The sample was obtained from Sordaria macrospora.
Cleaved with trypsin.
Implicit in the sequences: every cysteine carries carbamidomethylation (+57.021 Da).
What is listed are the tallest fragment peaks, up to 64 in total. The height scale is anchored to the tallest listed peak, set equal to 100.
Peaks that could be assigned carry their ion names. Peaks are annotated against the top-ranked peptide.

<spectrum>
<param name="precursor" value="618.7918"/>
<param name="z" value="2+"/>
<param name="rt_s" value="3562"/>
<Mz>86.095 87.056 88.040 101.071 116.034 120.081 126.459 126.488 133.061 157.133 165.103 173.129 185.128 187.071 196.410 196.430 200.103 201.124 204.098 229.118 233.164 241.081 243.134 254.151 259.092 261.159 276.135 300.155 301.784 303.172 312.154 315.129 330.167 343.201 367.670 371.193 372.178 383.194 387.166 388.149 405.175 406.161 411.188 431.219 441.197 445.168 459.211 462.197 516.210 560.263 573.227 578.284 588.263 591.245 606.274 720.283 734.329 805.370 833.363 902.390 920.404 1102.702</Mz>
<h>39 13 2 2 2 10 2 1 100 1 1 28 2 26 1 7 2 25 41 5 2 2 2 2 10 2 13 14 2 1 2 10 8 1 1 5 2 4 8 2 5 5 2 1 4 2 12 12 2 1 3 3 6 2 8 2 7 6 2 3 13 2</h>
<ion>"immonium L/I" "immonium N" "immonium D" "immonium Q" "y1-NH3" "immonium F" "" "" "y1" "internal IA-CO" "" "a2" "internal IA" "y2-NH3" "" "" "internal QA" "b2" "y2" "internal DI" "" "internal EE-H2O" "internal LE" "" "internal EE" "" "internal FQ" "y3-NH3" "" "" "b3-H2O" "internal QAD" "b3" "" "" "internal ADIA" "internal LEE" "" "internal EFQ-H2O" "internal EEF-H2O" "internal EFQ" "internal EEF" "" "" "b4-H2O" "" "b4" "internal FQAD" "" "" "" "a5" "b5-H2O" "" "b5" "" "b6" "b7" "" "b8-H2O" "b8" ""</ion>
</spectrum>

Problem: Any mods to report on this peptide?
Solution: No modification to report.

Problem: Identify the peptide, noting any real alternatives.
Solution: SLEEFQADIAN [99%]

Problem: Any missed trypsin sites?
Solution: Count: 0.

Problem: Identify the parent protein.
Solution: Tropomyosin (SMACR_07536, A0A8S9A0W7), residues 150 to 160.